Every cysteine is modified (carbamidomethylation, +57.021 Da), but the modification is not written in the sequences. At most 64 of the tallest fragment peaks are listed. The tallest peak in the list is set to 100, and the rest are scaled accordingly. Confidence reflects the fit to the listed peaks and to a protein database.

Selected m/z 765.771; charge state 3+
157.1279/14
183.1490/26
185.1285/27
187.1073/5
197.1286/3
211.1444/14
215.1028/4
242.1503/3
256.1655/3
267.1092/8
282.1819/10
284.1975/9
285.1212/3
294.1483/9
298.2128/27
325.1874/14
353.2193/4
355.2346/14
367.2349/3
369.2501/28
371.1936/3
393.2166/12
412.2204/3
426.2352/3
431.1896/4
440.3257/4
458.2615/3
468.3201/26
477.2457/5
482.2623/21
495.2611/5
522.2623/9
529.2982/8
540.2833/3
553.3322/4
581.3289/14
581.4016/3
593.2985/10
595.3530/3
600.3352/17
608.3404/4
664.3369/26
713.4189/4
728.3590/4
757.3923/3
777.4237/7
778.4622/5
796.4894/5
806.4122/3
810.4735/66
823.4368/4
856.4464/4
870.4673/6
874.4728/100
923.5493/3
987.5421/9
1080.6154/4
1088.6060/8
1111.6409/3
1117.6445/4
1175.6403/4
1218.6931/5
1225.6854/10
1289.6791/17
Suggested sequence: AIIAVITNPINSTLPIAAEVM[Oxidation]K [secure, 99%]
Explained intensity: 80%
Backbone bonds with an ion: 16 of 21
Order taken from the database: A1-I2, T7-N8, P9-I10, T13-L14, M21-K22
Ion assignments: 294.1483 [y2], 393.2166 [y3], 522.2623 [y4], 593.2985 [y5], 664.3369 [y6], 777.4237 [y7], 874.4728 [y8], 1088.6060 [y10], 1175.6403 [y11], 1289.6791 [y12], 185.1285 [b2], 298.2128 [b3], 369.2501 [b4], 468.3201 [b5], 581.4016 [b6], 796.4894 [b8], 458.2615 [y4-64], 529.2982 [y5-64], 600.3352 [y6-64], 713.4189 [y7-64], 810.4735 [y8-64], 1111.6409 [y11-64], 1225.6854 [y12-64], 440.3257 [a5], 183.1490 [internal-PI-28], 211.1444 [internal-PI], 256.1655 [internal-IAA], 282.1819 [internal-PIA], 284.1975 [internal-IAV], 325.1874 [internal-NPI], 353.2193 [internal-PIAA], 371.1936 [internal-AAEV], 412.2204 [internal-PINS], 426.2352 [internal-ITNP], 482.2623 [internal-PIAAE], 581.3289 [internal-PIAAEV]

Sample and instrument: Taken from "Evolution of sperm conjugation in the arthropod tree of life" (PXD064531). Conditions of this sample: organism: Cuerna striata; material: spermatostyles (pooled from several males); extract: SDS-PAGE gel slice, in-gel tryptic digest; fraction: gel slice 2. Proteins were subjected to digestion with trypsin. Note that the instrument was Orbitrap Fusion Lumos.